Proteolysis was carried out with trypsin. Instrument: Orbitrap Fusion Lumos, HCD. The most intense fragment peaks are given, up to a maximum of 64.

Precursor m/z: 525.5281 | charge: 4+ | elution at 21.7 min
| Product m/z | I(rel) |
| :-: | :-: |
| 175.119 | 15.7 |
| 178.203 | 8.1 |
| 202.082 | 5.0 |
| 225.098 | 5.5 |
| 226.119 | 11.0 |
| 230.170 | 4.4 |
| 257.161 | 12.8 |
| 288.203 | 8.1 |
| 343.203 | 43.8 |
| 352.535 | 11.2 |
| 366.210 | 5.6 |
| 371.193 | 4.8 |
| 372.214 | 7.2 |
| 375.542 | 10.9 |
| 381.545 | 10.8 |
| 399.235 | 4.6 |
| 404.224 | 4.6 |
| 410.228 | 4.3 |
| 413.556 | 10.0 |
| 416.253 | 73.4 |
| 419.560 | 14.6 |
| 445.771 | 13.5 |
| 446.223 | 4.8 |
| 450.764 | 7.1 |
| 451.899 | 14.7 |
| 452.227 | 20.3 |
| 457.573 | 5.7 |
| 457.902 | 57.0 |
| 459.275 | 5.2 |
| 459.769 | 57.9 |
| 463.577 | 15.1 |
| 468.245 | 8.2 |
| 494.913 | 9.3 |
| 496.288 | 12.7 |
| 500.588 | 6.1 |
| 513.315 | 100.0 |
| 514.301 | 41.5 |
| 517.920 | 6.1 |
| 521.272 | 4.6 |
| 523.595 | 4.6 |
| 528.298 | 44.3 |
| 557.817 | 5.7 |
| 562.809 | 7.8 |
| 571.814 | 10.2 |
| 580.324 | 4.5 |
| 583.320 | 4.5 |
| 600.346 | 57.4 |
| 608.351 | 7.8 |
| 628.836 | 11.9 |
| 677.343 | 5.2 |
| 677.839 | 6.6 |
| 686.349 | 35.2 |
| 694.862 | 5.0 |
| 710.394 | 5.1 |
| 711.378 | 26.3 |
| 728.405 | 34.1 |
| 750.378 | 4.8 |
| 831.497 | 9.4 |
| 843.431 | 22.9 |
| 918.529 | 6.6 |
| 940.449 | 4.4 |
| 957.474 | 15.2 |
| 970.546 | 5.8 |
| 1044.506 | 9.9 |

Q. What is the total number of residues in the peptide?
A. 14 residues long.

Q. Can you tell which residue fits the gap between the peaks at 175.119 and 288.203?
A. Peak-to-peak difference 113.084; matches leucine or isoleucine (L/I), residue mass 113.084.

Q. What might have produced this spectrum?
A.
#1 (tmt)-K(tmt)EDSHSNDQSPQIR (prob. 0.99)

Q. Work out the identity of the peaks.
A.
m/z 513.315: y4
m/z 416.253: b3^2+
m/z 459.769: b4^2+
m/z 600.346: y5
m/z 457.902: b8^3+
m/z 528.298: b5^2+
m/z 686.349: b8^2+
m/z 728.405: y6
m/z 711.378: y6-NH3
m/z 843.431: y7
m/z 175.119: y1
m/z 957.474: y8
m/z 419.560: b7^3+
m/z 257.161: y4^2+
m/z 496.288: y4-NH3
m/z 628.836: b7^2+
m/z 352.535: b5^3+
m/z 226.119: PQ internal
m/z 381.545: b6^3+
m/z 571.814: b6^2+
m/z 1044.506: y9
m/z 831.497: b3
m/z 288.203: y2
m/z 562.809: b6-H2O^2+
m/z 450.764: b4-H2O^2+
m/z 918.529: b4
m/z 677.839: b8-NH3^2+
m/z 500.588: b9^3+
m/z 225.098: SH internal
m/z 677.343: b8-H2O^2+
m/z 710.394: y6-H2O
m/z 202.082: SN internal
m/z 750.378: b9^2+
m/z 399.235: y3-NH3
m/z 521.272: prec-NH3^4+
m/z 583.320: y5-NH3
m/z 230.170: tag ion
m/z 940.449: y8-NH3

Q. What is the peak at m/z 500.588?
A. m/z 500.588 represents b9^3+, namely the first 9 residues (KEDSHSNDQ), charge 3+.